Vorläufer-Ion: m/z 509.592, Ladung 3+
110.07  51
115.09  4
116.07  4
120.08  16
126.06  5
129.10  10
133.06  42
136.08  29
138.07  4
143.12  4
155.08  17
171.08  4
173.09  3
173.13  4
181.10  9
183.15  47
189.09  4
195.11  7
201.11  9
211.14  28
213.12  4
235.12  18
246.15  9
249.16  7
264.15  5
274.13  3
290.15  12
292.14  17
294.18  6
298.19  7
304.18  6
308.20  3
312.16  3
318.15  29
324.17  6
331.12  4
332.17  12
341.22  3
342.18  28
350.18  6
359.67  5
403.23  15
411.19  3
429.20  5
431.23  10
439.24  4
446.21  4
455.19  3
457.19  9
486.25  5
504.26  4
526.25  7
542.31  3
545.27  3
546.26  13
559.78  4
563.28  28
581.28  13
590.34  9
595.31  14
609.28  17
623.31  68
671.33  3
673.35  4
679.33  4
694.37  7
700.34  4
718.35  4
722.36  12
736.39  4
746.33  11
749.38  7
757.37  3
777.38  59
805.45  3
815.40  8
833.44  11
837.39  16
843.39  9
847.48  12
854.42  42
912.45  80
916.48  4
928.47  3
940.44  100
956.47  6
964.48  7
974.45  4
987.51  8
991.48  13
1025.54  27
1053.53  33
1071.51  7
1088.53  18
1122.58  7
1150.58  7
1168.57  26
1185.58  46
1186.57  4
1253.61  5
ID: MPLPPHPGHPGYIN
ID confidence: almost certain
Theoretical neutral mass: 1525.7500 Da
Intensity explained: 42%
Bonds covered: 10 of 13
Residues the ladder does not order: M1-L3, P10-G11
Fragment annotation:
133.06 → y1
246.15 → y2
563.28 → y5
700.34 → y6
757.37 → y7
854.42 → y8
991.48 → y9
1088.53 → y10
1185.58 → y11
342.18 → b3
439.24 → b4
673.35 → b6
964.48 → b9
559.78 → b11++
546.26 → y5-NH3
837.39 → y8-NH3
974.45 → y9-NH3
1071.51 → y10-NH3
324.17 → b3-H2O
201.11 → a2
292.14 → int(HPG)
308.20 → int(PLP)
318.15 → int(PGY)
332.17 → int(PPH)
429.20 → int(HPGH)
431.23 → int(PGYI)
446.21 → int(PGHPG)
486.25 → int(PPHPG)
526.25 → int(PHPGH)
542.31 → int(PLPPH)
609.28 → int(PGHPGY)
623.31 → int(PPHPGH)
110.07 → immonium H
136.08 → immonium Y

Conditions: The biological material was derived from Homo sapiens. Conditions of this sample: material: tooth enamel (archaeological remains). Protease: none. Run on Q Exactive.